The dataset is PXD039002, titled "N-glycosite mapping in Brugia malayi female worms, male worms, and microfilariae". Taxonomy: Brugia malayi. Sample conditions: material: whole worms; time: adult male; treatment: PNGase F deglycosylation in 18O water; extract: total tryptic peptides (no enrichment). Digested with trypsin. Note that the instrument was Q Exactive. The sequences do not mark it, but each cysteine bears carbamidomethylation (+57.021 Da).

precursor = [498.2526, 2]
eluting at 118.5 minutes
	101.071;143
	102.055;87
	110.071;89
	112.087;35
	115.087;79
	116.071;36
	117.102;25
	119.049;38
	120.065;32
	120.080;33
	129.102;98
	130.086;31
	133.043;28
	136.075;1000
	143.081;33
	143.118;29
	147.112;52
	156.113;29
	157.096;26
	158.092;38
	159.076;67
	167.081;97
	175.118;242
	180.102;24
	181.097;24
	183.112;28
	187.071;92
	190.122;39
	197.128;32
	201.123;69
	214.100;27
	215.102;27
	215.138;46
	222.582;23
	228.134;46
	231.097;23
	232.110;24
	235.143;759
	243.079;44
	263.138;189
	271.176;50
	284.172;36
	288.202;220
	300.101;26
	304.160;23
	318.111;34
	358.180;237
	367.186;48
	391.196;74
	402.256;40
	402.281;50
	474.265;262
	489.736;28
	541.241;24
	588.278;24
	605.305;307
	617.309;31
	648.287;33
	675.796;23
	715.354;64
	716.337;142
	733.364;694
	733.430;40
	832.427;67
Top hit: YVQMGEIR
Confidence: 99%
Modifications: none
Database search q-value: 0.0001
Protein match: Branched-chain-amino-acid aminotransferase (Bma-bcat-1, A0A0H5S0C9)
Stretches of unproven order: G5-E6
Peak identities:
- y1, 175.12
- y2, 288.20
- y4, 474.27
- y5, 605.31
- y6, 733.36
- y6(2+), 367.19
- y7, 832.43
- b2, 263.14
- b3, 391.20
- y1-NH3, 158.09
- y2-NH3, 271.18
- y5-NH3, 588.28
- y6-H2O, 715.35
- y6-NH3, 716.34
- y6-H2O(2+), 358.18
- a2, 235.14
- prec-NH3(2+), 489.74
- int(GE-CO), 159.08
- int(GE), 187.07
- int(VQ), 228.13
- int(MGE-H2O), 300.10
- int(MGE), 318.11
- immonium Q, 101.07
- immonium E, 102.06
- immonium R-NH3, 112.09
- immonium Y, 136.08